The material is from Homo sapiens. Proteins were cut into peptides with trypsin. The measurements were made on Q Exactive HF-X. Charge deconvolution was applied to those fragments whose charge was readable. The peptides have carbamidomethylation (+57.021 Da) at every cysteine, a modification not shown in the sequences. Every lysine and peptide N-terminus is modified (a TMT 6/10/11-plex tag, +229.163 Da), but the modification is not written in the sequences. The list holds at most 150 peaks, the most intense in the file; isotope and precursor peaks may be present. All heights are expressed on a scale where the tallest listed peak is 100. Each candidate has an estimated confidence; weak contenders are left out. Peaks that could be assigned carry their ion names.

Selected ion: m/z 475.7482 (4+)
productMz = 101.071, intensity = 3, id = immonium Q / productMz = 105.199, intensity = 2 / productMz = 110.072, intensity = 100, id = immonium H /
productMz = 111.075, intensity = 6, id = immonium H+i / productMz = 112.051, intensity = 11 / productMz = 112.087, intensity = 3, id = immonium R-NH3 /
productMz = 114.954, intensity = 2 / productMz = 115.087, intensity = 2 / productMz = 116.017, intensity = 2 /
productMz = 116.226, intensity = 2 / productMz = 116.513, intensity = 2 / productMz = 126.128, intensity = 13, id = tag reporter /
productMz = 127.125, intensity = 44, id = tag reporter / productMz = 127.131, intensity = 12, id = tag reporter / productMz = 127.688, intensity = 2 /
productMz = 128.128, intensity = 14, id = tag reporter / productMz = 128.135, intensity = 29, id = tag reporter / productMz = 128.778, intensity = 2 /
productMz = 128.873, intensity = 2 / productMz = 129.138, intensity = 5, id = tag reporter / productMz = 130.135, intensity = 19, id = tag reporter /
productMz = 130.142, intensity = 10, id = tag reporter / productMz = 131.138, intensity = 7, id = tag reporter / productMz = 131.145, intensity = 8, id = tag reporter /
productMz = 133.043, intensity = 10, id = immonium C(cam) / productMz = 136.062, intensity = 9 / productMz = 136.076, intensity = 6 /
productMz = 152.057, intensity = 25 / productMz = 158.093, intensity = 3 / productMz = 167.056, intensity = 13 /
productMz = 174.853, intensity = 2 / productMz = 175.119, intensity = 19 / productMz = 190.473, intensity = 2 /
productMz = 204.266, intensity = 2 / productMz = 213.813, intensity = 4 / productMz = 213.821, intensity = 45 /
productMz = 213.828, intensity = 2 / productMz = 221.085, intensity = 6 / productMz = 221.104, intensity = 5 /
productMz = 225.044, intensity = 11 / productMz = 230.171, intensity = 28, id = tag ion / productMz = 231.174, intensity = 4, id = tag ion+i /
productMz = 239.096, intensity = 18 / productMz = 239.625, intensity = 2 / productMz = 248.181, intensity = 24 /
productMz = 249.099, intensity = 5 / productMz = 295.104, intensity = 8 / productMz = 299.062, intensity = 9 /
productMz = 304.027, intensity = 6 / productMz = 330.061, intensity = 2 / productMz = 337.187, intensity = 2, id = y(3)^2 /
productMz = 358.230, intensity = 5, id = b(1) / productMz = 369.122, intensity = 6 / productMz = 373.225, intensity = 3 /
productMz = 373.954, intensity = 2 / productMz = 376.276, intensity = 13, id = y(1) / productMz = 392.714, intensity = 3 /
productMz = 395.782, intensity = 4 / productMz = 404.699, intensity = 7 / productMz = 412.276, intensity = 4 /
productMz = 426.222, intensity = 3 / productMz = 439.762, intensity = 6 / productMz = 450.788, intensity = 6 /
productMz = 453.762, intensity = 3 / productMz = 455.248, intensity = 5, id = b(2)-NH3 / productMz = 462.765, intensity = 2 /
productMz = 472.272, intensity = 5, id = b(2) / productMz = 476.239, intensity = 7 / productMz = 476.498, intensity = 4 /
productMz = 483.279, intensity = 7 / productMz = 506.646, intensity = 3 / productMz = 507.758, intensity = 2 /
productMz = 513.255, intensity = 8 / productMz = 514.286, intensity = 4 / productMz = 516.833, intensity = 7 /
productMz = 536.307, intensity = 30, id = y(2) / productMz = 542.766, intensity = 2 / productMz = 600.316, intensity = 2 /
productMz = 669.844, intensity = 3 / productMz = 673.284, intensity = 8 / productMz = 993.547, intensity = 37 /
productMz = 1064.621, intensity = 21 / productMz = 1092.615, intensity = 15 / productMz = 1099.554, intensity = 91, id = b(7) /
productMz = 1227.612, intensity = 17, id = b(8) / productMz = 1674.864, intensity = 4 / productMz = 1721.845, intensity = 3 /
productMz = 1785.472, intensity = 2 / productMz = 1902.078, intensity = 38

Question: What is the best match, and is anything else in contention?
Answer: QNVCRPDQHCK (confidence 0.99)